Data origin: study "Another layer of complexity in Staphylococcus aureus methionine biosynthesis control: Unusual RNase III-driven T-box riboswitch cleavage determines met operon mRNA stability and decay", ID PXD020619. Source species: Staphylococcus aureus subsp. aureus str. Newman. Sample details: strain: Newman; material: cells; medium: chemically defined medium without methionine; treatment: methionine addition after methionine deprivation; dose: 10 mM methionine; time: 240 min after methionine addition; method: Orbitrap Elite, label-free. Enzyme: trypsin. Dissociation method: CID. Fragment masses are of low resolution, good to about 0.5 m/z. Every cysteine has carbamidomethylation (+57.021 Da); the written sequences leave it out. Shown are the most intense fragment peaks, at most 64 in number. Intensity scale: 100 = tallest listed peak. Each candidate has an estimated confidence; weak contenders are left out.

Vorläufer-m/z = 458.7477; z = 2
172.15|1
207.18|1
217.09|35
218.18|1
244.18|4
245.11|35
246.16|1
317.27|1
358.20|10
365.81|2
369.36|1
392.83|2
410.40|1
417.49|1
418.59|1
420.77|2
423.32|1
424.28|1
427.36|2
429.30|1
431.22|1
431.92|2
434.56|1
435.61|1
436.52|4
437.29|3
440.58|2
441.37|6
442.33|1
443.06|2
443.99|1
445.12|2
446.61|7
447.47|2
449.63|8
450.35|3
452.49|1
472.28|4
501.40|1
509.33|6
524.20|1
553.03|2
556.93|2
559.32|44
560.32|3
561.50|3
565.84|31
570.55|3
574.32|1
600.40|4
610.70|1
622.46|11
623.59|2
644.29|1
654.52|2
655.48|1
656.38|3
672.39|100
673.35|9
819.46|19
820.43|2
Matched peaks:
244.18 y(2) +PK
472.28 y(4) +NN
559.32 y(5) +S
672.39 y(6) +I
819.46 y(7) +F
245.11 b(2) +PF
673.35 b(6)
656.38 b(6)-NH3
217.09 a(2)
358.20 y(3) or b(3)
560.32 y(5) 13C
820.43 y(7) 13C
Top candidate: PFISNNPK, probability 99%
Modifications: none | Elemental formula: C42H65N11O12 | Calculated monoisotopic mass: 915.4814 Da | Mass error: -0.6 ppm | Matched intensity: 65% | Bond coverage: 5 of 7 | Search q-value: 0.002 | Taxon: Staphylococcus aureus | Specificity: one end was not made by the enzyme | Order taken from the database: P7-K8